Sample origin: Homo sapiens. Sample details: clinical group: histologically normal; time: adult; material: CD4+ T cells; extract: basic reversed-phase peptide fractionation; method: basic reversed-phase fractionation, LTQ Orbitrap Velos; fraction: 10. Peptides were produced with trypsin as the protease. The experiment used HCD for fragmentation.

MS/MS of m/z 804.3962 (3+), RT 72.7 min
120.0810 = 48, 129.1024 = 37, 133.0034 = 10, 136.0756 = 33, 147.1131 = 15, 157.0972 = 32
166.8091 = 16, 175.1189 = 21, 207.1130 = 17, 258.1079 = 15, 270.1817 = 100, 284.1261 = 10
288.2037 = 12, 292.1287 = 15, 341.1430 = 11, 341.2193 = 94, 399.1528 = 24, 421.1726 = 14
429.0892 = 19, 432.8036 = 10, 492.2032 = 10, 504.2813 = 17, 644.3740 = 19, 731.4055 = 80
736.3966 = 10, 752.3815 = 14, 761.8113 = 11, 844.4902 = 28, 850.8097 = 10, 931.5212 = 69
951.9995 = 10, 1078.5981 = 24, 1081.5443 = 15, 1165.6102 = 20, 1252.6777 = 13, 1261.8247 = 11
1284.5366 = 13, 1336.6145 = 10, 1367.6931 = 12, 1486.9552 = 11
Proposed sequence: (+43.01)-LIAYQEPADDSSFSLSQEVLR
How sure: 99%
PTMs: carbamylation on the N-terminus
Theoretical neutral mass: 2410.1652 Da
Mass error: +0.6 ppm
Share of listed intensity explained: 73%
Bond coverage: 12 of 20
Order not shown by the fragments: Q5-D9, D10-S12, Q17-V19
Peaks accounted for:
120.08  immonium F
129.10  a1
136.08  immonium Y
157.10  b1
175.12  y1
258.11  internal QE
270.18  b2
284.13  internal PAD
288.20  y2
292.13  internal YQ
341.22  b3
399.15  internal PADD
421.17  internal YQE
504.28  b4
644.37  y5
731.41  y6
844.49  y7
931.52  y8
1078.60  y9
1367.69  y12